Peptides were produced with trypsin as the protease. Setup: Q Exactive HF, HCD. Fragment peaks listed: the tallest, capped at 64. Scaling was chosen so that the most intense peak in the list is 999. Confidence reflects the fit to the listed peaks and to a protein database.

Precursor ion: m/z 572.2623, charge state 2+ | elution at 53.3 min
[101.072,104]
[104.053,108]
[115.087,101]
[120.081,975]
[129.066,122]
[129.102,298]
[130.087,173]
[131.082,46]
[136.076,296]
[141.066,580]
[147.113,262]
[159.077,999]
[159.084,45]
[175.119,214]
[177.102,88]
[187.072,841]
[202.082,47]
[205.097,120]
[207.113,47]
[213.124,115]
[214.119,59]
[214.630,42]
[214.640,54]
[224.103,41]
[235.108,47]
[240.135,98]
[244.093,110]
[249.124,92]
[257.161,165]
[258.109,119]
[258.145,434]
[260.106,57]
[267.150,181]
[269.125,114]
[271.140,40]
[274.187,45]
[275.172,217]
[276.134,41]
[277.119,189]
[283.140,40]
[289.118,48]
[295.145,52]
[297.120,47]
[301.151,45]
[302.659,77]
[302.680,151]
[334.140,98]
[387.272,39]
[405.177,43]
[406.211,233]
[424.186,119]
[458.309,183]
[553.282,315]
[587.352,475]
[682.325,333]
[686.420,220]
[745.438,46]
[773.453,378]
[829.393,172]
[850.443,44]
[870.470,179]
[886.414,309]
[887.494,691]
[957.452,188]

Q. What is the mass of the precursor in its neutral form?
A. Multiplying (m/z − 1.00728) by 2 gives a neutral mass of 1142.510 Da.

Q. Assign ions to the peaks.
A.
* 101.072 = Q immonium
* 104.053 = M immonium
* 120.081 = F immonium
* 129.066 = int(AG)
* 129.102 = y1-H2O
* 130.087 = y1-NH3
* 147.113 = y1
* 159.077 = a2
* 177.102 = int(GF-CO)
* 187.072 = b2
* 205.097 = int(GF)
* 244.093 = int(DAG)
* 249.124 = int(FE-CO)
* 257.161 = y2-H2O
* 258.109 = b3
* 258.145 = y2-NH3
* 260.106 = int(MQ)
* 275.172 = y2
* 276.134 = int(AGF)
* 277.119 = int(FE)
* 297.120 = b4-H2O
* 334.140 = int(GFE)
* 405.177 = int(AGFE)
* 406.211 = y3
* 424.186 = int(FEF)
* 553.282 = y4
* 682.325 = y5
* 829.393 = y6
* 886.414 = y7
* 957.452 = y8

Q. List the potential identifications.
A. ADAGFEFMQK
How sure: secure

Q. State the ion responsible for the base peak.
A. m/z 159.077 is labelled a2, which refers to the first 2 residues (AD), charge 1+, minus CO.

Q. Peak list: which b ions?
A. b2 and b3.